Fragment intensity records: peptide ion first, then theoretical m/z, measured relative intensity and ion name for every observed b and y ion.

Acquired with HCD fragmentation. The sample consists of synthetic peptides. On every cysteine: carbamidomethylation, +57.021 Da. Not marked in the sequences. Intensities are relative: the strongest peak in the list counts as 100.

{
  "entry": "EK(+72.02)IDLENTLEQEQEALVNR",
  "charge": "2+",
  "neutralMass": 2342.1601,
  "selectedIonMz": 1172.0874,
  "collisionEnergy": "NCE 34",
  "mz": [175.119, 289.162, 330.166, 388.230, 443.250, 501.314, 558.277, 572.352, 671.361, 701.394, 829.453, 958.495, 1086.554, 1215.596, 1328.680, 1429.728, 1543.771, 1672.814, 1785.898, 1900.925],
  "y": [35, 48, 100, 50, 28, 31, 25, 52, 5, 27, 33, 38, 51, 79, 51, 33, 60, 35, 12, 20],
  "ion": ["y1", "y2", "b2", "y3", "b3", "y4", "b4", "y5", "b5", "y6", "y7", "y8", "y9", "y10", "y11", "y12", "y13", "y14", "y15", "y16"]
}

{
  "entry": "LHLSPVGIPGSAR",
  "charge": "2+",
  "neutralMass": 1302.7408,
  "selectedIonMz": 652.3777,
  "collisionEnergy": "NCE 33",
  "mz": [175.119, 251.150, 364.234, 451.266, 487.262, 595.836, 600.346, 657.368, 756.436, 853.489, 940.521, 1053.605],
  "y": [13, 100, 41, 12, 16, 8, 5, 7, 5, 80, 85, 84],
  "ion": ["y1", "b2", "b3", "b4", "y5", "y12 2+", "y6", "y7", "y8", "y9", "y10", "y11"]
}

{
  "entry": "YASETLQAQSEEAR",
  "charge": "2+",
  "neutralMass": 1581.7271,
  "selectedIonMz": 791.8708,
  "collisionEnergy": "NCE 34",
  "mz": [175.119, 235.108, 246.156, 322.140, 375.199, 451.182, 459.717, 504.241, 552.230, 591.273, 665.314, 719.332, 790.369, 793.373, 918.428, 1031.512, 1132.559, 1261.602, 1348.634, 1419.671],
  "y": [22, 32, 20, 12, 12, 3, 1, 7, 3, 33, 2, 35, 100, 1, 100, 67, 63, 18, 38, 7],
  "ion": ["y1", "b2", "y2", "b3", "y3", "b4", "y8 2+", "y4", "b5", "y5", "b6", "y6", "y7", "b7", "y8", "y9", "y10", "y11", "y12", "y13"]
}

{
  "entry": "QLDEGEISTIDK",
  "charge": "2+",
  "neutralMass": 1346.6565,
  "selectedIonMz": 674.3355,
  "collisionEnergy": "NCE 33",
  "mz": [147.113, 242.150, 262.140, 357.177, 375.224, 476.271, 563.304, 672.284, 676.388, 805.430, 862.452, 991.494, 1106.521, 1219.605],
  "y": [41, 16, 65, 5, 86, 26, 87, 3, 53, 21, 100, 31, 91, 15],
  "ion": ["y1", "b2", "y2", "b3", "y3", "y4", "y5", "b6", "y6", "y7", "y8", "y9", "y10", "y11"]
}

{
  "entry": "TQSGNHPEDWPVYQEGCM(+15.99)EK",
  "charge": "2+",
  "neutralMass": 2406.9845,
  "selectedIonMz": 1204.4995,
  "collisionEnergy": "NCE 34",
  "mz": [147.113, 230.114, 276.155, 423.191, 625.265, 625.269, 851.364, 966.391, 1152.470, 1153.976, 1348.592],
  "y": [11, 22, 12, 13, 100, 100, 10, 50, 36, 19, 13],
  "ion": ["y1", "b2", "y2", "y3", "b11 2+", "b6", "b8", "b9", "b10", "y19 2+", "b12"]
}

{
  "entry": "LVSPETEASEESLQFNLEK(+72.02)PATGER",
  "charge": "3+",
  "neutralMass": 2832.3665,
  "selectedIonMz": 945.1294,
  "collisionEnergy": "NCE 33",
  "mz": [175.119, 213.160, 300.192, 315.664, 361.183, 415.722, 462.231, 533.268, 627.335, 630.321, 756.377, 827.415, 830.437, 831.428, 914.447, 959.479, 960.471, 1043.489, 1072.563, 1172.532, 1186.606, 1259.564, 1333.675, 1461.733, 1500.706],
  "y": [14, 9, 6, 3, 10, 6, 10, 4, 2, 100, 5, 6, 33, 9, 2, 41, 18, 3, 19, 2, 24, 5, 20, 9, 2],
  "ion": ["y1", "b2", "b3", "y6 2+", "y3", "y7 2+", "y4", "y5", "b6", "y6", "b7", "b8", "y7", "y14 2+", "b9", "y8", "y16 2+", "b10", "y9", "b11", "y10", "b12", "y11", "y12", "b14"]
}

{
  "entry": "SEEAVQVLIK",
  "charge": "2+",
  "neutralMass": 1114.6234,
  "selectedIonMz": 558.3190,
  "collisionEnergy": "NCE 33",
  "mz": [147.113, 217.082, 260.197, 346.124, 373.281, 417.162, 472.349, 600.408, 699.476, 770.513, 899.556],
  "y": [31, 100, 25, 31, 29, 21, 18, 34, 35, 41, 87],
  "ion": ["y1", "b2", "y2", "b3", "y3", "b4", "y4", "y5", "y6", "y7", "y8"]
}

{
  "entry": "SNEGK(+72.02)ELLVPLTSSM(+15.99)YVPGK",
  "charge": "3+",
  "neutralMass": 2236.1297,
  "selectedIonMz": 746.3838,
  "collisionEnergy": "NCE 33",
  "mz": [147.113, 202.082, 204.134, 301.187, 331.125, 359.156, 388.146, 400.255, 415.698, 472.240, 563.319, 588.262, 598.305, 717.305, 797.386, 830.389, 884.418, 943.473, 985.466, 1042.542, 1098.550, 1195.603],
  "y": [16, 3, 14, 100, 5, 2, 3, 8, 2, 3, 2, 5, 11, 14, 5, 19, 10, 15, 20, 12, 5, 23],
  "ion": ["y1", "b2", "y2", "y3", "b3", "b6 2+", "b4", "y4", "b7 2+", "b8 2+", "y5", "b5", "y11 2+", "b6", "y7", "b7", "y8", "b8", "y9", "b9", "y10", "y11"]
}